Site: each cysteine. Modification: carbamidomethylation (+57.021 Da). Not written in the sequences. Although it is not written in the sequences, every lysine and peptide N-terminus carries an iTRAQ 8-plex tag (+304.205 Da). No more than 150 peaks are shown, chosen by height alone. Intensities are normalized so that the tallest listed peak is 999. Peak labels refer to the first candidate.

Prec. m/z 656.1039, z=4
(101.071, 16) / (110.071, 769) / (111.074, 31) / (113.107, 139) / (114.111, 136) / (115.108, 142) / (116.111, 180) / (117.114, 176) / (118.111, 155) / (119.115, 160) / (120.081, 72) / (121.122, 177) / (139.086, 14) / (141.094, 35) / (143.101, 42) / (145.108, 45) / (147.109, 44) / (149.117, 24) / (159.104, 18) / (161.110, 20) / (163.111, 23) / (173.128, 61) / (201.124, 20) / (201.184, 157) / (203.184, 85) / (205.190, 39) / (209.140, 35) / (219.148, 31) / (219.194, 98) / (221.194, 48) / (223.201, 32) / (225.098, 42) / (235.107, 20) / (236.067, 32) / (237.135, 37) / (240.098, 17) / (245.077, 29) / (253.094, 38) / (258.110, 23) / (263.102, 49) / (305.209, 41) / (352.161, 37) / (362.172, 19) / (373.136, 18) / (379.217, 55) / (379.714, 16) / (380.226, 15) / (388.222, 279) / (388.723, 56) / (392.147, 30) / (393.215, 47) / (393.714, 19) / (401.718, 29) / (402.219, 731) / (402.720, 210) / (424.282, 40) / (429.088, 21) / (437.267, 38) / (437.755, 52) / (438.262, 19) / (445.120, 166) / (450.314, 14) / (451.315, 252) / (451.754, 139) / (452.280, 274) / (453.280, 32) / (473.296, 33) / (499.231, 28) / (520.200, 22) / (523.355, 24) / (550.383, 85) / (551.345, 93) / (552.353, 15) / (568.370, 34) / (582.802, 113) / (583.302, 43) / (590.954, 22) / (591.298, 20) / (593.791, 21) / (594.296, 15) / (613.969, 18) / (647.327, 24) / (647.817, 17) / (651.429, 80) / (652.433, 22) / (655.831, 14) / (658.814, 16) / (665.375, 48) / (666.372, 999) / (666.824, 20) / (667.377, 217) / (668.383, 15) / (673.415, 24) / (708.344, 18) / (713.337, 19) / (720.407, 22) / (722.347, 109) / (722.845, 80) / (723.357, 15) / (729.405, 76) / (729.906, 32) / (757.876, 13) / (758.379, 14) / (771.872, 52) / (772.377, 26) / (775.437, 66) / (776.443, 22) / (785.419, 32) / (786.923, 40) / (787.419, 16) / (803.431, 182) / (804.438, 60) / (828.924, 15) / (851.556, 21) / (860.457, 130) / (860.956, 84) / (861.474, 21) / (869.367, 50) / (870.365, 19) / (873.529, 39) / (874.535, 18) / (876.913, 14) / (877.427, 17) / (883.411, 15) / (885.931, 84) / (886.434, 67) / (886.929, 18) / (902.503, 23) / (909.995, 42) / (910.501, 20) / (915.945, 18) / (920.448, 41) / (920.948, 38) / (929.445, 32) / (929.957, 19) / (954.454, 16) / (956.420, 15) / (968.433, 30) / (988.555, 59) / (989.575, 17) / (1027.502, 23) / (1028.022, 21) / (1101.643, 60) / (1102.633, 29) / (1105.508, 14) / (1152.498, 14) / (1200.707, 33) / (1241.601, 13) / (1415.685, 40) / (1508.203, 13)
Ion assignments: 101.071 [imm Q]; 110.071 [imm H]; 111.074 [imm H+i]; 113.107 [reporter]; 114.111 [reporter]; 115.108 [reporter]; 116.111 [reporter]; 117.114 [reporter]; 118.111 [reporter]; 119.115 [reporter]; 121.122 [reporter]; 173.128 [internal-SL-CO]; 201.124 [internal-SL]; 209.140 [internal-HV-CO]; 225.098 [internal-DH-CO]; 235.107 [internal-FD-CO]; 237.135 [internal-HV]; 240.098 [internal-EQ-H2O]; 245.077 [internal-DE]; 253.094 [internal-DH]; 258.110 [internal-EQ]; 263.102 [internal-FD]; 305.209 [intact tag]; 352.161 [internal-VDH]; 362.172 [internal-VFD]; 373.136 [internal-DEQ]; 392.147 [internal-FDE]; 393.215 [b4-H2O(2+)]; 393.714 [b4-H2O(2+)+i]; 402.219 [b4(2+)]; 402.720 [b4(2+)+i]; 424.282 [a1]; 451.315 [y1]; 451.754 [b5(2+)]; 452.280 [b1]; 453.280 [b1+i]; 499.231 [internal-DHVF]; 520.200 [internal-FDEQ]; 523.355 [a2]; 550.383 [y2]; 551.345 [b2]; 552.353 [b2+i]; 582.802 [b7(2+)]; 583.302 [b7(2+)+i]; 647.327 [b8(2+)]; 647.817 [b8(2+)+i]; 651.429 [y3]; 652.433 [y3+i]; 666.372 [b3]; 667.377 [b3+i]; 668.383 [b3+2i]; 720.407 [y10-H2O(2+)]; 729.405 [y10(2+)]; 729.906 [y10(2+)+i]; 775.437 [a4]; 776.443 [a4+i]; 785.419 [b4-H2O]; 786.923 [y11(2+)]; 787.419 [y11(2+)+i]; 803.431 [b4]; 804.438 [b4+i]; 851.556 [y5]; 860.457 [y12(2+)]; 860.956 [y12(2+)+i]; 876.913 [b12-H2O(2+)]; 877.427 [b12-NH3(2+)]; 885.931 [b12(2+)]; 886.434 [b12(2+)+i]; 886.929 [b12(2+)+2i]; 902.503 [b5]; 909.995 [y13(2+)]; 910.501 [y13(2+)+i]; 920.448 [b13-H2O(2+)]; 920.948 [b13-H2O(2+)+i]; 929.445 [b13(2+)]; 929.957 [b13(2+)+i]; 988.555 [y6]; 989.575 [y6+i]; 1027.502 [b15-H2O(2+)]; 1101.643 [y7]; 1102.633 [y7+i]; 1200.707 [y8]
Assignment: FVDHVFDEQVIDSLTVK with a sodium ion in place of a proton (+21.982 Da); the site is not settled [probable]
Source protein: Dolichyl-diphosphooligosaccharide--protein glycosyltransferase subunit 1 (Rpn1, P07153) | Residues: 353-369

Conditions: Species: Rattus rattus. Sample details: material: INS-1E insulinoma cells; strain: INS-1E. The protein sample was treated with trypsin for digestion. Spectra were acquired by HCD fragmentation; the instrument was LTQ Orbitrap Velos.